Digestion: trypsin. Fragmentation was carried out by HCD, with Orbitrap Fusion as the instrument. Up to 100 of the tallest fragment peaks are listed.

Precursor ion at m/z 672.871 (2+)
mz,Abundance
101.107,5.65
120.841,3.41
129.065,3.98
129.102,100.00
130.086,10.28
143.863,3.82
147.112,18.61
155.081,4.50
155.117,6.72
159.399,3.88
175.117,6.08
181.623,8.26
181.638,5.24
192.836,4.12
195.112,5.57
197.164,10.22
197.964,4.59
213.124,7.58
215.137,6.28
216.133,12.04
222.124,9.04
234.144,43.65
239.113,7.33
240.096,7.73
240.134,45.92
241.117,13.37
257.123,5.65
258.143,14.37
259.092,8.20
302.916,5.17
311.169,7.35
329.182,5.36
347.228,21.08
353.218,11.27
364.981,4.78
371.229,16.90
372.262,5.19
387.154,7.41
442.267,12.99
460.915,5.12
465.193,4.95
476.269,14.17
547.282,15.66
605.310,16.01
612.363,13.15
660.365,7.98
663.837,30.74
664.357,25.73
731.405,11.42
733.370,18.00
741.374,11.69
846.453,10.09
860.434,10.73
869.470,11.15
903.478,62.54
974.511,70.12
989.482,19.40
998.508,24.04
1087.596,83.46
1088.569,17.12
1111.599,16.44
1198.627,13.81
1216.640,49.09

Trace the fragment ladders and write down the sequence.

Precursor m/z 672.871 at 2+ works out to 1343.727 Da neutral mass.

In the y series, reading runs from the C-terminus and begins at water plus a proton (19.018):
y1 147.112: +128.094 = K
y2 234.144: +87.032 = S
y3 347.228: +113.084 = L/I
y4 476.269: +129.041 = E
y5 605.310: +129.041 = E
y6 733.370: +128.060 = Q
y7 846.453: +113.083 = L/I
y8 903.478: +57.025 = G
y9 974.511: +71.033 = A
y10 1087.596: +113.085 = L/I
y11 1216.640: +129.044 = E
Going from the last y ion to the whole peptide (MH+): 128.09 = K

b series read N-terminus first; origin at a proton (1.007):
b2 258.143: +257.136 = possibly A + W, or E + K, or R + T
b3 371.229: +113.086 = L/I
b4 442.267: +71.038 = A
b ion 869.470: +427.203 = a gap of unknown composition
b ion 998.508: +129.038 = E
b ion 1111.599: +113.091 = L/I
b ion 1198.627: +87.028 = S
(MH+ - H2O) less the final b ion: 128.10 = K

The peptide in the match is KELAGLQEELSK, at 1343.730 Da by calculation. These steps cannot tell L from I.

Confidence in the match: 99%
Fragment ions: 101.107 (a_1+), 129.065 (int(AG)), 129.102 (y_1-H2O+), 130.086 (y_1-NH3+), 147.112 (y_1+), 216.133 (y_2-H2O+), 234.144 (y_2+), 240.134 (b_2-H2O+), 241.117 (b_2-NH3+), 258.143 (b_2+), 259.092 (int(EE)), 347.228 (y_3+), 353.218 (b_3-H2O+), 371.229 (b_3+), 442.267 (b_4+), 476.269 (y_4+), 605.310 (y_5+), 664.357 (p-NH3++), 733.370 (y_6+), 846.453 (y_7+), 869.470 (b_8+), 903.478 (y_8+), 974.511 (y_9+), 998.508 (b_9+), 1087.596 (y_10+), 1111.599 (b_10+), 1198.627 (b_11+), 1216.640 (y_11+)